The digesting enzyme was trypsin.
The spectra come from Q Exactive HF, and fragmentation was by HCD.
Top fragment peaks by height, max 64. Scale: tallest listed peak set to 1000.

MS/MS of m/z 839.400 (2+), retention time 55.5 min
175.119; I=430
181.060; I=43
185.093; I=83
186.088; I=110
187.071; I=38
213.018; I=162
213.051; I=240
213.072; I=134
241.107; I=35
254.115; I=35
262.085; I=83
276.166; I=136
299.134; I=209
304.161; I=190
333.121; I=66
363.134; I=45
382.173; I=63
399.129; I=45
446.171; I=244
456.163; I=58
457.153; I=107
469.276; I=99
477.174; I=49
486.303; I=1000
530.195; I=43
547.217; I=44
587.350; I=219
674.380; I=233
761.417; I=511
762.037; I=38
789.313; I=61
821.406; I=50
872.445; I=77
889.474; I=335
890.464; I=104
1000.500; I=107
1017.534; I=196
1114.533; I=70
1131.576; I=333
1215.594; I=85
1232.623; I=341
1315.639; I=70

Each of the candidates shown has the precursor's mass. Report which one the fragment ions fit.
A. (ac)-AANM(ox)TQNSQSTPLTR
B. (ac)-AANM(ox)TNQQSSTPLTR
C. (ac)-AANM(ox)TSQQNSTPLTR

(ac)-AANM(ox)TNQQSSTPLTR, listed as B.

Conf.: 99%
Fragment annotation:
175.119  y1
276.166  y2
486.303  y4
587.350  y5
674.380  y6
761.417  y7
889.474  y8
1017.534  y9
1131.576  y10
1232.623  y11
185.093  b2
299.134  b3
446.171  b4
547.217  b5
789.313  b7
469.276  y4-NH3
872.445  y8-NH3
1000.500  y9-NH3
1215.594  y11-NH3
382.173  b4-CH4SO
530.195  b5-NH3
186.088  int. AN
262.085  int. NM(ox)
333.121  int. ANM(ox)
363.134  int. NM(ox)T
477.174  int. NM(ox)TN